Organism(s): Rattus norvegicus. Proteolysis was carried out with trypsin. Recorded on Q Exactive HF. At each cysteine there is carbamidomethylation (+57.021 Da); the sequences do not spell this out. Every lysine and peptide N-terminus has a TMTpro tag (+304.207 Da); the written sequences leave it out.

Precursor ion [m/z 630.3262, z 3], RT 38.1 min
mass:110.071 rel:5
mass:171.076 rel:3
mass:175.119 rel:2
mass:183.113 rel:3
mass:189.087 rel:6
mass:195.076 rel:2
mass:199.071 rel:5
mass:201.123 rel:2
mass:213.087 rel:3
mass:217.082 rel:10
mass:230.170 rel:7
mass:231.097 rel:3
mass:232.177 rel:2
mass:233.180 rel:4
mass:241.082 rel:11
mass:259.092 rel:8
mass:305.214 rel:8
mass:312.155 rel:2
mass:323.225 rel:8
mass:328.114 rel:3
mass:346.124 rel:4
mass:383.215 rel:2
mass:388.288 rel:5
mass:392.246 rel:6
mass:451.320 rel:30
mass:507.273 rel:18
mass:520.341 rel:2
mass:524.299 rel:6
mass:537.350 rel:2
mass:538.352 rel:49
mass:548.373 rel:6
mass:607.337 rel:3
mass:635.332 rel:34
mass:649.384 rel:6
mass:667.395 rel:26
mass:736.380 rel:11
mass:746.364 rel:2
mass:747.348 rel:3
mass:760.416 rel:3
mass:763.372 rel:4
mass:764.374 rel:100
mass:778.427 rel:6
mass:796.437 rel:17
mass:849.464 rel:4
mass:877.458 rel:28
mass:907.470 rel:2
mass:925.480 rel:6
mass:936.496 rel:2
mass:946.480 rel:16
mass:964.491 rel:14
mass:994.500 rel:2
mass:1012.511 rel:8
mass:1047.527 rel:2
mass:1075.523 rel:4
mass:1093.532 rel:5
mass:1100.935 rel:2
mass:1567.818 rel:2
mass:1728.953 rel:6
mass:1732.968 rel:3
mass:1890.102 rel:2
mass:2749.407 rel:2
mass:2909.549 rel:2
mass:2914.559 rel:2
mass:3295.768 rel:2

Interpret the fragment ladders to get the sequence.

For precursor m/z 630.3262 and charge 3+: neutral mass 1887.957 Da.

From a start of water plus a proton (19.018), the y ions read from the C-terminal end:
y1 451.320: +432.302 = K(+304.21)
y2 538.352: +87.032 = S
y3 667.395: +129.043 = E
y4 796.437: +129.042 = E
y5 925.480: +129.043 = E
y6 1012.511: +87.031 = S
Final y -> MH+: 876.45 = a gap, left open

b series, reading in from the N-terminus, initial value a proton (1.007):
b1 392.246: +391.239 = S with the terminal +304.21
b2 507.273: +115.027 = D
b3 635.332: +128.059 = Q
b4 764.374: +129.042 = E
b5 877.458: +113.084 = L/I
b6 964.491: +87.033 = S
b7 1093.532: +129.041 = E

matched_peptide = SDQELSEEESK; calculated_mass = 1887.956 Da. The steps do not tell L from I, so the letters chosen there are not shown by the ladders.

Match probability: 99%
Assigned peaks: y1+ = 451.320, y2+ = 538.352, y3+ = 667.395, y4+ = 796.437, y5+ = 925.480, y6+ = 1012.511, b1+ = 392.246, b2+ = 507.273, b3+ = 635.332, b4+ = 764.374, b5+ = 877.458, b6+ = 964.491, b7+ = 1093.532, y2-H2O+ = 520.341, y3-H2O+ = 649.384, y4-H2O+ = 778.427, y5-H2O+ = 907.470, y6-H2O+ = 994.500, b4-H2O+ = 746.364, b4-NH3+ = 747.348, b6-H2O+ = 946.480, b7-H2O+ = 1075.523, a3+ = 607.337, a4+ = 736.380, a5+ = 849.464, a6+ = 936.496, internal-LS-H2O = 183.113, internal-SE-CO = 189.087, internal-SE-H2O = 199.071, internal-LS = 201.123, internal-SE = 217.082, internal-EE-CO = 231.097, internal-EE-H2O = 241.082, internal-EE = 259.092, internal-SEE-H2O = 328.114, internal-SEE = 346.124, whole tag = 305.214